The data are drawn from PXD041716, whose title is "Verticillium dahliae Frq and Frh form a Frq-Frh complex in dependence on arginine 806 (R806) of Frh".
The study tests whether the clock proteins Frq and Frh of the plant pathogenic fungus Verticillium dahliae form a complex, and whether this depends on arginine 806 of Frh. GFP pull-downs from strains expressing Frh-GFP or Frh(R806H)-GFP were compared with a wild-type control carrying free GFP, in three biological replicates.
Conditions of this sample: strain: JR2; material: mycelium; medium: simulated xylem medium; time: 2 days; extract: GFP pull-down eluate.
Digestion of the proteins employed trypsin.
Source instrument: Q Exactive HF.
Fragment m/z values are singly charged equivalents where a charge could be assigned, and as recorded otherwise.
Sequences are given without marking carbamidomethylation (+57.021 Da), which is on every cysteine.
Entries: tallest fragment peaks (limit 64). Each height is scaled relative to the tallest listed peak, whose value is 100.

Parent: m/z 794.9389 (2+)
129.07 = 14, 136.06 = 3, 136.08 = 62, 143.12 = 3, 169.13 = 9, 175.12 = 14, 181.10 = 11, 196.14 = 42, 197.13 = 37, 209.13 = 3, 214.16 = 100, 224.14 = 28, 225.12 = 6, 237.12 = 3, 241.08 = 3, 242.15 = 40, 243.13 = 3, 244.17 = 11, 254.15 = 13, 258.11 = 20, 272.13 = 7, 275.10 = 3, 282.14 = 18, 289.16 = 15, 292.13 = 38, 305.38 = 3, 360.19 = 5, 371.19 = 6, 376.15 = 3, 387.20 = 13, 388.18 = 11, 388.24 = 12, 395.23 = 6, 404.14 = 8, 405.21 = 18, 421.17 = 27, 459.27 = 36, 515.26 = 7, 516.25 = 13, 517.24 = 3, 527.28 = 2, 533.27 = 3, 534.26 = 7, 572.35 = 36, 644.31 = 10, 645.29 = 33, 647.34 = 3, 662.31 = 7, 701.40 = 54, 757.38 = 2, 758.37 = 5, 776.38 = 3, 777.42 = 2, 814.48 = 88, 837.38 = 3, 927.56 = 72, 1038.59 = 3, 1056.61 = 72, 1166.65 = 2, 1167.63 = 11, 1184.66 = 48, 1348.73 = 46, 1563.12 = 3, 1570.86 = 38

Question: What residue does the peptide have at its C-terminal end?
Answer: Arginine, R.

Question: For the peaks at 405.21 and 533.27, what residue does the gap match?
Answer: Observed 128.06, residue mass 128.06, matched to glutamine (Q).

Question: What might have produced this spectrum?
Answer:
1. QIYQEIIELAVNR (near certain)

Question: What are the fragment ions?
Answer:
- 175.12: y(1) +R
- 289.16: y(2) +N
- 459.27: y(4) +AV
- 572.35: y(5) +L
- 701.40: y(6) +E
- 814.48: y(7) +I
- 927.56: y(8) +I
- 1056.61: y(9) +E
- 1184.66: y(10) +Q
- 242.15: b(2) +QI
- 405.21: b(3) +Y
- 533.27: b(4) +Q
- 662.31: b(5) +E
- 272.13: y(2)-17
- 1038.59: y(9)-18
- 1166.65: y(10)-18
- 1167.63: y(10)-17
- 224.14: b(2)-18
- 225.12: b(2)-17
- 387.20: b(3)-18
- 515.26: b(4)-18
- 516.25: b(4)-17
- 644.31: b(5)-18
- 645.29: b(5)-17
- 757.38: b(6)-18
- 758.37: b(6)-17
- 214.16: a(2)
- 243.13: internal EI
- 258.11: internal QE
- 292.13: internal YQ
- 371.19: internal QEI
- 421.17: internal YQE
- 534.26: internal IYQE
- 136.08: immonium Y

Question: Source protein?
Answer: NAD-specific glutamate dehydrogenase (VDGE_05703, A0A444S7R6), residues 285 to 297; number of other genes with the same peptide: 1.